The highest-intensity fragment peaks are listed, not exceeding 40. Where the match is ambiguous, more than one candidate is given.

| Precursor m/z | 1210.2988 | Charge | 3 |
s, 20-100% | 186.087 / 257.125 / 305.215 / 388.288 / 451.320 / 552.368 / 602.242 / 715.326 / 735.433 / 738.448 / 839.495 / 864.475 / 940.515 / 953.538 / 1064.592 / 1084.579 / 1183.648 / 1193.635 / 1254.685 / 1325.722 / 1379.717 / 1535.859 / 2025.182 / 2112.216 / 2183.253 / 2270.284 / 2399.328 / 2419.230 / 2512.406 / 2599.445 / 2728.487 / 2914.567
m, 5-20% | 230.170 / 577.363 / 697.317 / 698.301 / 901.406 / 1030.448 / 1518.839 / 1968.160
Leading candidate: NAATEDLWESLESASGK[TMTpro]PIAAVMNTWTK[TMTpro], secure, 99%
PTMs: a TMTpro tag on K17 and a TMTpro tag on K28 | Theoretical neutral mass: 3627.8740 Da | Matched intensity: 82% | Cleavages seen: 23 of 27 | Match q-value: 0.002 | From protein: Aminopeptidase (Npepps, F1M9V7) | Taxon: Rattus norvegicus | Precursor neutral mass: 3627.875 Da
Fragment matches: [(451.320, "y1"), (552.368, "y2"), (738.448, "y3"), (839.495, "y4"), (953.538, "y5"), (1084.579, "y6"), (1183.648, "y7"), (1254.685, "y8"), (1325.722, "y9"), (1535.859, "y11"), (1968.160, "y12"), (2025.182, "y13"), (2112.216, "y14"), (2183.253, "y15"), (2270.284, "y16"), (2399.328, "y17"), (2512.406, "y18"), (2599.445, "y19"), (2728.487, "y20"), (2914.567, "y21"), (186.087, "b2"), (257.125, "b3"), (602.242, "b6"), (715.326, "b7"), (901.406, "b8"), (1030.448, "b9"), (1518.839, "y11-NH3"), (697.317, "b7-H2O"), (698.301, "b7-NH3"), (577.363, "internal-SGK[TMTpro]"), (305.215, "tag ion")]

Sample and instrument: The biological source of the sample is Rattus norvegicus. Recorded for this sample: material: hippocampus; time: aged (70 weeks old at start); tmt mix: ethanol gavage and water gavage rats; fraction: 8. Cleavage enzyme: trypsin. Instrument | Q Exactive HF.